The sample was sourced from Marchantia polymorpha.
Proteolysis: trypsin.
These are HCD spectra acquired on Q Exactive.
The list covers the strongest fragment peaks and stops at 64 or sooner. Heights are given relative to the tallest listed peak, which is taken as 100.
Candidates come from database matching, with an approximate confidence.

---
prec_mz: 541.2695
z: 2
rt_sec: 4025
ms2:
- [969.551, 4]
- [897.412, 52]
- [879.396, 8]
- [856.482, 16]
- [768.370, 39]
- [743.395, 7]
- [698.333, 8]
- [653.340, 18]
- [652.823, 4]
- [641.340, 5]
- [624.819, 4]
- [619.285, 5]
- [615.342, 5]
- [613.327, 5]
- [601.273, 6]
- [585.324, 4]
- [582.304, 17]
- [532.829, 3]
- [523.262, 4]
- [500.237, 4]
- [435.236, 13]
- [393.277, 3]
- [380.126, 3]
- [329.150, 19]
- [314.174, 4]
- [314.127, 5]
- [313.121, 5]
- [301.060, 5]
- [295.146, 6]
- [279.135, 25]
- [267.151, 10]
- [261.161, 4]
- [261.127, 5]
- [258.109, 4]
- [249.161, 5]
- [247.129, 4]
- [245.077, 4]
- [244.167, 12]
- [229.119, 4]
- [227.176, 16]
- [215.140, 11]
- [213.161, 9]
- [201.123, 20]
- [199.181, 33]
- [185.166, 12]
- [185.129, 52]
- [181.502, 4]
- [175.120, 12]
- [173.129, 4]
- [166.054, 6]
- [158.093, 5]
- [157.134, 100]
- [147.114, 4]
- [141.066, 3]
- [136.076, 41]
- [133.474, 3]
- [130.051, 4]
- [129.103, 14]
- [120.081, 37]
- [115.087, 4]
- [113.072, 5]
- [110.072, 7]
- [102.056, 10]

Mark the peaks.
102.06: imm(E) | 120.08: imm(F) | 136.08: imm(Y) | 157.13: a2 | 185.13: b2 | 245.08: int(ED) | 279.14: y2 | 314.17: b3 | 435.24: y3 | 500.24: b5 | 582.30: y4 | 653.34: y5 | 768.37: y6 | 879.40: y7-H2O | 897.41: y7

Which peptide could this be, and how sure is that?
ALEDAFRPY
Confidence: 0.99
Other contenders: none